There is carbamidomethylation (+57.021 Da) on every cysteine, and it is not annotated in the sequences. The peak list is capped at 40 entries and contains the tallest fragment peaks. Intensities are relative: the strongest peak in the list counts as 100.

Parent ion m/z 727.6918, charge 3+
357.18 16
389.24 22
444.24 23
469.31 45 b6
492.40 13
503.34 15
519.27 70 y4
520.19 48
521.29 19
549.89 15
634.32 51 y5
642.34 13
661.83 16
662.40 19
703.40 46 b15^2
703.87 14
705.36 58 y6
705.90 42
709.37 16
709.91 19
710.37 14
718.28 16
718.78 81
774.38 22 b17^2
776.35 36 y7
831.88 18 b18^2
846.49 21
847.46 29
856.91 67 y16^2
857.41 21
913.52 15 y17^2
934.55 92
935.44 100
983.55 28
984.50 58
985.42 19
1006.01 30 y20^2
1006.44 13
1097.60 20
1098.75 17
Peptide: AVGGALPARPSADEIAADPSCR
Confidence in the match: 90%
Molecular formula: C90H149N29O32S
Explained intensity: 35%
Backbone bonds with an ion: 7 of 21
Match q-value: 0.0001
Protein: Uncharacterized protein (AB1Y20_003476, A0AB34JEL9)
Position in protein: 82-103
Taxon: Prymnesium parvum
Order not fixed by the main ion series: A1-V2, G3-A5, P7-I15, P19-R22

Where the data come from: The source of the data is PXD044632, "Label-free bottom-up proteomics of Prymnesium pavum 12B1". Material from Prymnesium parvum was analysed. Sample conditions: strain: 12B1; material: lyophilized cell pellet; extract: tryptic peptides (urea/SDS lysate). Enzymatic digestion was performed using trypsin. The instrument was Orbitrap Fusion, and the fragmentation method was CID. Fragment m/z values are accurate only to about 0.5.